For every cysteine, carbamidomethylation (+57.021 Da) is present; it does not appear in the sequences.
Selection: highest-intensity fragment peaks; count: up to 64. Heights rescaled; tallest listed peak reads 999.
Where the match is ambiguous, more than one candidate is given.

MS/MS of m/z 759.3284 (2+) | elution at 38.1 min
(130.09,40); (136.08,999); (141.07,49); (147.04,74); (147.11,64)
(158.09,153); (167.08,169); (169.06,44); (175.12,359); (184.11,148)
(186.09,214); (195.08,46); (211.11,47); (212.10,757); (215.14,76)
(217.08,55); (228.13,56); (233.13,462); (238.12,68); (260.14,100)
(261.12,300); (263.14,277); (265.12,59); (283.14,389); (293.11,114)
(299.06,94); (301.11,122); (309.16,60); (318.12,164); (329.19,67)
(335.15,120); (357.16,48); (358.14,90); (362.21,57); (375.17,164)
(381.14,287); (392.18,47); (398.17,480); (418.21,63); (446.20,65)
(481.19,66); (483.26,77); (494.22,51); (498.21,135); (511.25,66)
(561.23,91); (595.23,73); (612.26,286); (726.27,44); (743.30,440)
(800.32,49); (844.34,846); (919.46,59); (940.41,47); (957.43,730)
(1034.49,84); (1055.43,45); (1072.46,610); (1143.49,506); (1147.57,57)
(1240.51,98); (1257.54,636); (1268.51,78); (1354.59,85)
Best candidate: YPNADLTMNYCR
How sure: confident, 99%
Mods: only the fixed ones
Molecular formula: C64H96N18O21S2
Calculated mass: 1516.6439 Da
Mass error: -1.1 ppm
Source protein: Plasminogen (PLG, A0A9L0SQ87)
Location: 483-494
Taxon: Equus caballus
Annotation: 136.08 Imm-Y, 844.34 y6, 212.10 internal-PN, 957.43 y7, 1257.54 y10, 1072.46 y8, 1143.49 y9, 398.17 internal-PNAD, 233.13 a2, 743.30 y5, 283.14 internal-PNA, 175.12 y1, 261.12 b2, 612.26 y4, 186.09 internal-NA, 375.17 b3, 318.12 y2-NH3, 158.09 y1-NH3, 184.11 internal-PN-CO, 498.21 y3, 301.11 internal-NAD, 335.15 y2, 1240.51 y10-NH3, 561.23 b5, 358.14 b3-NH3, 1354.59 y11, 215.14 internal-LT, 595.23 y4-NH3, 481.19 y3-NH3, 511.25 internal-PNADL, 446.20 b4, 418.21 a4, 357.16 b3-H2O, 940.41 y7-NH3, 1055.43 y8-NH3, 726.27 y5-NH3
Another precursor seems to contribute: ELKLDYQEGLPGR, charge 2, m/z 759.40; its peaks: 329.19 y3, 919.46 y8, 1034.49 y9, 1147.57 y10

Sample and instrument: Sample: Equus caballus. Proteins were digested with trypsin. Instrument used: Q Exactive.